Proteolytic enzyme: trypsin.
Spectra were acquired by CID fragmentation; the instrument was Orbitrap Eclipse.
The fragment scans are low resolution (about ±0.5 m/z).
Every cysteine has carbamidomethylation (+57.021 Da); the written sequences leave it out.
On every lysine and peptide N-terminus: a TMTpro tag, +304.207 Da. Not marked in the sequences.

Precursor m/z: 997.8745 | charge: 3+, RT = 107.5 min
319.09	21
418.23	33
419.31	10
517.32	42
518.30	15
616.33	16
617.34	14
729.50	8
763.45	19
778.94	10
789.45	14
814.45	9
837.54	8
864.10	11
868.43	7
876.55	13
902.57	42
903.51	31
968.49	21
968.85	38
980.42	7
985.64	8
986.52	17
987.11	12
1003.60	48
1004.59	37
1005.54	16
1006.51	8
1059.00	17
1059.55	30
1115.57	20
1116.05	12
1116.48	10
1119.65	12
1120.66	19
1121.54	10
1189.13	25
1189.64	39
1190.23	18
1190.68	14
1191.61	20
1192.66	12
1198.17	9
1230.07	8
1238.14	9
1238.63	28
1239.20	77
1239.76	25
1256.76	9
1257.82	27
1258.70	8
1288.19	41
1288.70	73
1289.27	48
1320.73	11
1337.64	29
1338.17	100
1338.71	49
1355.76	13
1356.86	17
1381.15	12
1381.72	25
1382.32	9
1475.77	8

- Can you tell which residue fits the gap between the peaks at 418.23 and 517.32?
  The peaks are 99.09 apart, matching valine (V) with residue mass 99.07.

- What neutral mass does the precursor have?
  It is 2990.602 Da, since (m/z − 1.00728) × 3 gives that value.

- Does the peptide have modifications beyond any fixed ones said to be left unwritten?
  No, none.

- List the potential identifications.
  {"GIWQITPGVVTDTEANELFVVVSGR": "99%"}

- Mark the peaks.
  319.09 (y3), 418.23 (y4), 419.31 (y4 isotope), 517.32 (y5), 518.30 (y5 isotope), 616.33 (y6), 763.45 (y7), 789.45 (b4), 868.43 (y16++), 876.55 (y8), 902.57 (b5), 903.51 (b5 isotope), 1003.60 (b6), 1004.59 (b6 isotope), 1005.54 (y9), 1006.51 (y9 isotope), 1059.00 (b17++), 1115.57 (b18++), 1119.65 (y10), 1190.68 (y11), 1238.14 (b20++), 1256.76 (b9), 1288.19 (b21++), 1355.76 (b10), 1381.15 (b23++)